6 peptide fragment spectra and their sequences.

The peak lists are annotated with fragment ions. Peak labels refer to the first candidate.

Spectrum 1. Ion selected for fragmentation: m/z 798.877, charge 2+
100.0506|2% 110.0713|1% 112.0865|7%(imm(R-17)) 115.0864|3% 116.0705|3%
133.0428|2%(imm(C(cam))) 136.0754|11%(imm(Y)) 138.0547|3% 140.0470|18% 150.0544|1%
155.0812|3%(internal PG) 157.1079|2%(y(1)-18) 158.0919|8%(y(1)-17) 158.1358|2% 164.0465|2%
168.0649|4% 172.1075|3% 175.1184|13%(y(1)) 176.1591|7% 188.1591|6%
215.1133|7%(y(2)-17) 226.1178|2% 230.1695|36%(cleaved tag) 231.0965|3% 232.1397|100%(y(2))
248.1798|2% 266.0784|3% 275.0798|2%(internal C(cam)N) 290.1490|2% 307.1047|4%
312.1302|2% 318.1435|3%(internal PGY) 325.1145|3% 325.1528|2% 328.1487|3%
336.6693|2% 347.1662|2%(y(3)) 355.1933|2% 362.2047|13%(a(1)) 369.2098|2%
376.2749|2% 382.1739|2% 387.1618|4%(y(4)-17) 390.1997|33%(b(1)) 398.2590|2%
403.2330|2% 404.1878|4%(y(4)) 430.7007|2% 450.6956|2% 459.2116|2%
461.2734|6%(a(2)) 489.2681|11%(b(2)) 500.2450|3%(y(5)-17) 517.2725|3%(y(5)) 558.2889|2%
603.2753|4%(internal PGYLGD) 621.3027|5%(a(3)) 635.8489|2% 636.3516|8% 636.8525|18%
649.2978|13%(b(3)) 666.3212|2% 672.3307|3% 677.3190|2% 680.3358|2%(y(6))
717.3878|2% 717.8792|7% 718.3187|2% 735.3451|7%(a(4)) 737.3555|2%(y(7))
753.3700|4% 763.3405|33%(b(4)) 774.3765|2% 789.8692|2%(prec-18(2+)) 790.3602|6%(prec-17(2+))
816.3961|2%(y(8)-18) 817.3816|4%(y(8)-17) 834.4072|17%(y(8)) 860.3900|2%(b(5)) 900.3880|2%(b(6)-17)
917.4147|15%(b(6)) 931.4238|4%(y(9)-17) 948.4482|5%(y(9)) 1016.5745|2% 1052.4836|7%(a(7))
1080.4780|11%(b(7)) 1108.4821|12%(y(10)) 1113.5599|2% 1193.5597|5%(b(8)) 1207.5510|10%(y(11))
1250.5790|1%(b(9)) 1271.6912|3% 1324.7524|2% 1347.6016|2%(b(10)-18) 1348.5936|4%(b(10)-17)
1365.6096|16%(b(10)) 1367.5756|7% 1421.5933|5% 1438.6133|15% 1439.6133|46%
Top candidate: (tmt)-C(cam)VC(cam)NPGYLGDGR
Certainty: 0.99

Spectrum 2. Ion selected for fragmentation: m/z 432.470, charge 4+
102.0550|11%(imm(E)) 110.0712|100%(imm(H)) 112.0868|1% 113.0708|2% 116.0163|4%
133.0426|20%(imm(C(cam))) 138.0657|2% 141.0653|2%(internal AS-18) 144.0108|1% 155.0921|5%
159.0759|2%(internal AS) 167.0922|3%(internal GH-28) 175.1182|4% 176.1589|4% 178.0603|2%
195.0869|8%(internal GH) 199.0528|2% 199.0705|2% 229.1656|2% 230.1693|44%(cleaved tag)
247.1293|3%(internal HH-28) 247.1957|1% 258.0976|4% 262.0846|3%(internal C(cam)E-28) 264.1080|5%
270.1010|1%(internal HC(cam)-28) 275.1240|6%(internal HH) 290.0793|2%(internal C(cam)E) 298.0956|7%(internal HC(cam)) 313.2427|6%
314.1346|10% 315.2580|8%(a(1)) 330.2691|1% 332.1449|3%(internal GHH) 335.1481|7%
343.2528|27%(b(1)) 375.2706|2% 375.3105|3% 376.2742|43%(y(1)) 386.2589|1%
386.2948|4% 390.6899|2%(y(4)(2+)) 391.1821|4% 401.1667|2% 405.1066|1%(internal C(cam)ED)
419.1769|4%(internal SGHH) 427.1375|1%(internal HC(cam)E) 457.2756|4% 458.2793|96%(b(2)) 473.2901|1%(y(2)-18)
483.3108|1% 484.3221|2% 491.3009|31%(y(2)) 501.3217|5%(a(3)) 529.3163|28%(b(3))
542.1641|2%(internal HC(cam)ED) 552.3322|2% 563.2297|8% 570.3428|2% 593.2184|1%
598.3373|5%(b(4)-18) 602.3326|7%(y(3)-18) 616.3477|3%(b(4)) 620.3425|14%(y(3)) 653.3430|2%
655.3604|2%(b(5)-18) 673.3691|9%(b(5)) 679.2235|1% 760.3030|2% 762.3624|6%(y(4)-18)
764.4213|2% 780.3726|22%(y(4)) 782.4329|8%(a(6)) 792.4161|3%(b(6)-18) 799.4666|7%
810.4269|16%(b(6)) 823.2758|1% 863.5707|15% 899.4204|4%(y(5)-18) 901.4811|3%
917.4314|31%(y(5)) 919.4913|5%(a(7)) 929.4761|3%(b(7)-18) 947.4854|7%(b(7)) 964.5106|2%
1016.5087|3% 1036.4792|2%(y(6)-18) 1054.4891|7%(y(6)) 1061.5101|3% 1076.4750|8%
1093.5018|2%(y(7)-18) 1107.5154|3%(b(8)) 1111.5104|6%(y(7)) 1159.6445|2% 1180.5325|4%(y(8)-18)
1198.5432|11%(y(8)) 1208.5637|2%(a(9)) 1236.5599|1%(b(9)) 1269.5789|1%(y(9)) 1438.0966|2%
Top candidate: (tmt)-LDASGHHC(cam)EDK(tmt)
Certainty: 0.99

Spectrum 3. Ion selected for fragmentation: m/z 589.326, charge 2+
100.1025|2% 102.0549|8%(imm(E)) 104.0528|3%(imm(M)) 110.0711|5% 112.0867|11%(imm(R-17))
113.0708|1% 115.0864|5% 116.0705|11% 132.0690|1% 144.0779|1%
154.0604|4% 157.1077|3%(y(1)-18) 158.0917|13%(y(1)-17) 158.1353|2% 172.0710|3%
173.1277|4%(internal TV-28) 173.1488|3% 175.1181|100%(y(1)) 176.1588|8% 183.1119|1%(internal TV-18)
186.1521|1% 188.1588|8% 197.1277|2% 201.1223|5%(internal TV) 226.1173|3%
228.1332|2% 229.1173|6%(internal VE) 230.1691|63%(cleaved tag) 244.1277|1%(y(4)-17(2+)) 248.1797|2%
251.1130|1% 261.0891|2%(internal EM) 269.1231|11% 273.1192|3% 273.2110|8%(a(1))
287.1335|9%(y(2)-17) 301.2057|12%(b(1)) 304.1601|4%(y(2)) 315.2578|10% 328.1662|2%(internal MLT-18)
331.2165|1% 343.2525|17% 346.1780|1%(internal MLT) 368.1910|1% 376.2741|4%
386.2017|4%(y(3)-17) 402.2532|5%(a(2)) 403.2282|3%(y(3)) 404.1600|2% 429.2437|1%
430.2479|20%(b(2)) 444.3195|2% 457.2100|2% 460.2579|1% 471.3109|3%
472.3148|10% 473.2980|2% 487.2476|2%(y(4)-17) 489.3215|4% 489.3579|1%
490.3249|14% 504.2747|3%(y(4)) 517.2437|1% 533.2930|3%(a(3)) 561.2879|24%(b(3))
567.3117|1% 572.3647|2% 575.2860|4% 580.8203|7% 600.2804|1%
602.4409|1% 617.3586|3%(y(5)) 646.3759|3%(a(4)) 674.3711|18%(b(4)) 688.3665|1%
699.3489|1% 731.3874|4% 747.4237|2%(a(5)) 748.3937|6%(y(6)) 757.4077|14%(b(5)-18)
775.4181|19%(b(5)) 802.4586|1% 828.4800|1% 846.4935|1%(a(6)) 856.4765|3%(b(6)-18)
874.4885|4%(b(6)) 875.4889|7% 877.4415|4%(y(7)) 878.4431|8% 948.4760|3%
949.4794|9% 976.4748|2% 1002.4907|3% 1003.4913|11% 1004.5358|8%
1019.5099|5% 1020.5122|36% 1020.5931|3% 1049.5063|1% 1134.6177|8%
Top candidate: (tmt)-AEMLTVER
Certainty: 0.99

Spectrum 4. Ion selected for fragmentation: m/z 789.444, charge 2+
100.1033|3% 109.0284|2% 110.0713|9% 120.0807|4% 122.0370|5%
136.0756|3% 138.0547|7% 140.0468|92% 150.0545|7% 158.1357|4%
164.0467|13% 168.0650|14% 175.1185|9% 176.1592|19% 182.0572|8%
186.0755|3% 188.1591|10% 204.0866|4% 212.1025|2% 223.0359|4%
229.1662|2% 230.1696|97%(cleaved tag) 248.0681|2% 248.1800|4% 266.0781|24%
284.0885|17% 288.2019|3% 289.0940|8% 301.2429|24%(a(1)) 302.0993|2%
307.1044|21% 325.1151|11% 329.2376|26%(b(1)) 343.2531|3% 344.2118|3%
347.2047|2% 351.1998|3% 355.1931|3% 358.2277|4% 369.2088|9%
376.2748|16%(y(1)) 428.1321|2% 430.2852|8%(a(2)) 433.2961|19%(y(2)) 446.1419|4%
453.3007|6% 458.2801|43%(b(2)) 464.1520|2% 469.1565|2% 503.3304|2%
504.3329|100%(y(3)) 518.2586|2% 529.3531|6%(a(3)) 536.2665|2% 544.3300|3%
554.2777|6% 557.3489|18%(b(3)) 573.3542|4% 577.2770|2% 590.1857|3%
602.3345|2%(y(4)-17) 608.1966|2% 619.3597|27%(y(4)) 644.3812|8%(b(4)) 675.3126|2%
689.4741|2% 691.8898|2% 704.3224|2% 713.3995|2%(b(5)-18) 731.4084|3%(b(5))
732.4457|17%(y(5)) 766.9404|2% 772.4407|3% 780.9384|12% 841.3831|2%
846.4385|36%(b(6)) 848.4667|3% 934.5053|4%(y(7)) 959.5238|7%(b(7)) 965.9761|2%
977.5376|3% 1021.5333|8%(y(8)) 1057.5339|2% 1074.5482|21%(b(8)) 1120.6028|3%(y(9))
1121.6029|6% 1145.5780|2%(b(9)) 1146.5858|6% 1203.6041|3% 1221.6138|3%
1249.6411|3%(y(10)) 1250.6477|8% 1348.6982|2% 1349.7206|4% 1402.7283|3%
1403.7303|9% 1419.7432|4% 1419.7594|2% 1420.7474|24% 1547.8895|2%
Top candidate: (tmt)-VEVSSDLDAGK(tmt)
Certainty: 0.99

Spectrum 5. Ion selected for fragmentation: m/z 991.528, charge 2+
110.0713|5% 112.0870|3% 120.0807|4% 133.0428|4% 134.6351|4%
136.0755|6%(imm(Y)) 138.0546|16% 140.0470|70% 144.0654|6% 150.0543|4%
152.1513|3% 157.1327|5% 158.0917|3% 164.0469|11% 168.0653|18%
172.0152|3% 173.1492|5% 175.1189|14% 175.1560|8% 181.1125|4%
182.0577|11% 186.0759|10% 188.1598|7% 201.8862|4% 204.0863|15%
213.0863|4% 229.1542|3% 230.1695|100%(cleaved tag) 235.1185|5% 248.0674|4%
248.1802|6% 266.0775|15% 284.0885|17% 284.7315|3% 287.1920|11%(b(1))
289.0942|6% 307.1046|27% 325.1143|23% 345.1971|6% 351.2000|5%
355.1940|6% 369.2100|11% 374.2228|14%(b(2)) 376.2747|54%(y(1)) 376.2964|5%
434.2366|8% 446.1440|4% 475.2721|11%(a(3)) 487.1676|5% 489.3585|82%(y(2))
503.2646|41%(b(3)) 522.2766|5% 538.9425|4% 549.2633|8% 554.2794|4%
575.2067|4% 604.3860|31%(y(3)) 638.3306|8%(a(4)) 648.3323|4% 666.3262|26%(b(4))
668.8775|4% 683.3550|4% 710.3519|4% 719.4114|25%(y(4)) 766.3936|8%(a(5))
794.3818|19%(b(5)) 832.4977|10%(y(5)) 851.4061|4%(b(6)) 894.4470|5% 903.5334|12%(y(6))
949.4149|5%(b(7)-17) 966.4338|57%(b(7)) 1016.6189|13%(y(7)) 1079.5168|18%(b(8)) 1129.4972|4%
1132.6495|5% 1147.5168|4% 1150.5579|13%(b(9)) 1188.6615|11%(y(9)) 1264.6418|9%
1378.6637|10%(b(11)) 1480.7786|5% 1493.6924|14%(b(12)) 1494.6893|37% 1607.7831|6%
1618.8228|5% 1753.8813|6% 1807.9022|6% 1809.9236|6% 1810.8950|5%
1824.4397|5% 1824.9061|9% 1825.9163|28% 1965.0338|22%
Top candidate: (tmt)-GSEYQGDIAIDDIK(tmt)
Certainty: 0.99

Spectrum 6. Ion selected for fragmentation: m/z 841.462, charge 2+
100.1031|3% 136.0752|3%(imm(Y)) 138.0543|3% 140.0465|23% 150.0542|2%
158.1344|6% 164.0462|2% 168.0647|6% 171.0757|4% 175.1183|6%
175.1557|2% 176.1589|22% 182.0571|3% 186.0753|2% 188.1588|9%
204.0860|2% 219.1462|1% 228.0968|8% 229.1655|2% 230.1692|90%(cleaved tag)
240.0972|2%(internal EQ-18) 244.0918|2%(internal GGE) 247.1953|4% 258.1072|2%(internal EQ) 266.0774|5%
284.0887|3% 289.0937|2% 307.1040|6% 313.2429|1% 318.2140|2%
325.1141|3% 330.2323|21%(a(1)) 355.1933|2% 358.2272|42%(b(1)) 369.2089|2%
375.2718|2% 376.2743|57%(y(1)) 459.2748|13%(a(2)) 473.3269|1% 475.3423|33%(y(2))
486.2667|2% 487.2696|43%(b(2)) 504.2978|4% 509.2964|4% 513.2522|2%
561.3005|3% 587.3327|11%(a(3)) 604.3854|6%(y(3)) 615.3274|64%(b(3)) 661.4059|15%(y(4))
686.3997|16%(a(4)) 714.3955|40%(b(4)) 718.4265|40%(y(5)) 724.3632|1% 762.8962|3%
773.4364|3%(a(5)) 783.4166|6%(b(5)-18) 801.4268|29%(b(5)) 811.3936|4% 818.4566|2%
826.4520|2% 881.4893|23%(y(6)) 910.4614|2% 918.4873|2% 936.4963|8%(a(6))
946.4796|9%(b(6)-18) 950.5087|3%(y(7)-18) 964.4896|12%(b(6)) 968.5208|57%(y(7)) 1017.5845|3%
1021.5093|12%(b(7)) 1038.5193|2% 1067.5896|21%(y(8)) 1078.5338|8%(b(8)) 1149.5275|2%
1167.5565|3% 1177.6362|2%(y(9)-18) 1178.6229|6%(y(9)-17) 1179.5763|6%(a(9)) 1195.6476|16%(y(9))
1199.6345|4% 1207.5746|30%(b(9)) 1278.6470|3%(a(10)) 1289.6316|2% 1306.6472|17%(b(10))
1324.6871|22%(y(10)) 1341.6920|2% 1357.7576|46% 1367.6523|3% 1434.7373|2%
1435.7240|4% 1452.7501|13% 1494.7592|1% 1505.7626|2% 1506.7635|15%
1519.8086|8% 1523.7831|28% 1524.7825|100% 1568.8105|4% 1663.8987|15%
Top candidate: (tmt)-QEQVSYGGEVK(tmt)
Certainty: 0.99

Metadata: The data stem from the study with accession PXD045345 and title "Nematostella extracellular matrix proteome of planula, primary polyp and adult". The sample was taken from Nematostella vectensis. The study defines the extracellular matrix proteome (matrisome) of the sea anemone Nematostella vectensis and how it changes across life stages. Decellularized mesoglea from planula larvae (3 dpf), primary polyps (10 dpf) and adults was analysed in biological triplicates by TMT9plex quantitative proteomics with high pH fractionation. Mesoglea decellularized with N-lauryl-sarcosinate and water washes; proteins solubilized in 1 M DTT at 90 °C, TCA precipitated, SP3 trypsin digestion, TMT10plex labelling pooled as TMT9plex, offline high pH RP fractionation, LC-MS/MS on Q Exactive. Proteins were cut into peptides with trypsin. MS/MS acquired on Q Exactive.